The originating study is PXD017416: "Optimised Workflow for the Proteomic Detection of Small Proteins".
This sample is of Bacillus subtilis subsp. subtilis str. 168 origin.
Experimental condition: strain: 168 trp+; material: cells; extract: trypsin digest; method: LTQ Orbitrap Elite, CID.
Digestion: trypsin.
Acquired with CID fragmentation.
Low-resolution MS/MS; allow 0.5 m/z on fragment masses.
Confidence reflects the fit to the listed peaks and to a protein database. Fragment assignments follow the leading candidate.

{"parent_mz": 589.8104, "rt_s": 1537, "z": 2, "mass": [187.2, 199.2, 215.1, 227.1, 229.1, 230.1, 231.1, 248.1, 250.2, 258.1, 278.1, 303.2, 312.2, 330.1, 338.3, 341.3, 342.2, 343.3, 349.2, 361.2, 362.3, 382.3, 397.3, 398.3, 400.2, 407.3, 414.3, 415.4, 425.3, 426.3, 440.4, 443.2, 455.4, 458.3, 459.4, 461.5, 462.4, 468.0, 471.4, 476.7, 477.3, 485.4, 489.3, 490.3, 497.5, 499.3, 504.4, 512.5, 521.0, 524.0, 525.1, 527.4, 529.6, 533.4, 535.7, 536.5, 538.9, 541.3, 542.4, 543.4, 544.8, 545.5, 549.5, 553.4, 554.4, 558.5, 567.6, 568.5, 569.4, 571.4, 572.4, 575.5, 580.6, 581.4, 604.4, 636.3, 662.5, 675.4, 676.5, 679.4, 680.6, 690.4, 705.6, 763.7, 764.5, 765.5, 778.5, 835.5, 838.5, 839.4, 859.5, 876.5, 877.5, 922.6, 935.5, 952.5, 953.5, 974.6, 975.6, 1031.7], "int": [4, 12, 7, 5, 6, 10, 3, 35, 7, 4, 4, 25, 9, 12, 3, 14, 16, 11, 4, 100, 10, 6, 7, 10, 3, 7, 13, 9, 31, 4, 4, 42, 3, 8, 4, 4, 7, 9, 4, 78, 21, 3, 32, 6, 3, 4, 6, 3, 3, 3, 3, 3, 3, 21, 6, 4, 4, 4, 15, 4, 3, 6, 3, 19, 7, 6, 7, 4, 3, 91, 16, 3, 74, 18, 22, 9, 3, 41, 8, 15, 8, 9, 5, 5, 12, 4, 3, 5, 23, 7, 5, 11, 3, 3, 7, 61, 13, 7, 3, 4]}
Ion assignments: y_2 (303.2); y_4 (489.3); y_5 (604.4); y_6 (675.4); y_7 (838.5); y_8 (952.5); y_8²⁺ (476.7); y_9²⁺ (533.4); b_3 (341.3); b_4 (504.4); b_5 (575.5); b_6 (690.4); b_8 (876.5); y_3-H2O (414.3); b_8-NH3 (859.5); a_2 (199.2); precursor-H2O²⁺ (580.6); y_4 iso1 (490.3); y_6 iso1 (676.5); y_7 iso1 (839.4); b_8 iso1 (877.5); y_8 iso1 (953.5)
Candidate: LINYADGEKR
Match confidence: 99%
Other candidates: none in contention
Modified residues: none | Calculated monoisotopic mass: 1177.6091 Da | Precursor mass error: -2.4 ppm | Share of listed intensity explained: 39% | Backbone bonds with an ion: 7 of 9 | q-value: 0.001 | Taxon: Bacillus subtilis | Specificity: one end was not made by the enzyme | Residues whose order the peaks leave open: G7-E8, K9-R10